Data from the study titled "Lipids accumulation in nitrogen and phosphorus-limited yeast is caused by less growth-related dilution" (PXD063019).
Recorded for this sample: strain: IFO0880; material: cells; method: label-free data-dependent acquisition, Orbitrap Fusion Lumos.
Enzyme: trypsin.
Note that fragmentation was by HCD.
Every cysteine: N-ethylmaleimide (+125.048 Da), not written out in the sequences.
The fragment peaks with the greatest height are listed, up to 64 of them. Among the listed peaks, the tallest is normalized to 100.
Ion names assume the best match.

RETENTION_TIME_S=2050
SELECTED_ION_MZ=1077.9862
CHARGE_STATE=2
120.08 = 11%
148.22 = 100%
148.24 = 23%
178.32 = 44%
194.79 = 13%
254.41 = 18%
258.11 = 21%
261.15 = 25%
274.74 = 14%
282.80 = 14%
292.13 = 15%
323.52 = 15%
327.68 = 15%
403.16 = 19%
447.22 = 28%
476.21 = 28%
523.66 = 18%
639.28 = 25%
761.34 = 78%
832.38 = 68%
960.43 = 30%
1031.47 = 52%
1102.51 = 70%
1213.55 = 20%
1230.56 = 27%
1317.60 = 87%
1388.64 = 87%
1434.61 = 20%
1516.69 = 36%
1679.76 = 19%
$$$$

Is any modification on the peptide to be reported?
Nope.

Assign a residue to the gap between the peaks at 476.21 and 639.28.
The difference is 163.07, which corresponds to tyrosine (Y), residue mass 163.06.

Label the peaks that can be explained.
Imm-F at 120.08, internal EQ at 258.11, y2 at 261.15, internal QY at 292.13, y4 at 447.22, b4 at 476.21, b5 at 639.28, y8 at 761.34, y9 at 832.38, y10 at 960.43, y11 at 1031.47, y12 at 1102.51, y13-17 at 1213.55, y13 at 1230.56, y14 at 1317.60, y15 at 1388.64, b14-17 at 1434.61, y16 at 1516.69, y17 at 1679.76

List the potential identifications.
FAEQYQASQAAQAGGAEGENK
Confidence: high

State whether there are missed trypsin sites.
None present.

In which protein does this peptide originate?
Nascent polypeptide-associated complex subunit beta (RHTO0S_01e06458g, A0A061AKA2, Rhodotorula toruloides), residues 124 to 144 (shared; other genes: 1).

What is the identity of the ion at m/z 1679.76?
At m/z 1679.76: y17, corresponding to the last 17 residues (YQASQAAQAGGAEGENK), charge 1+.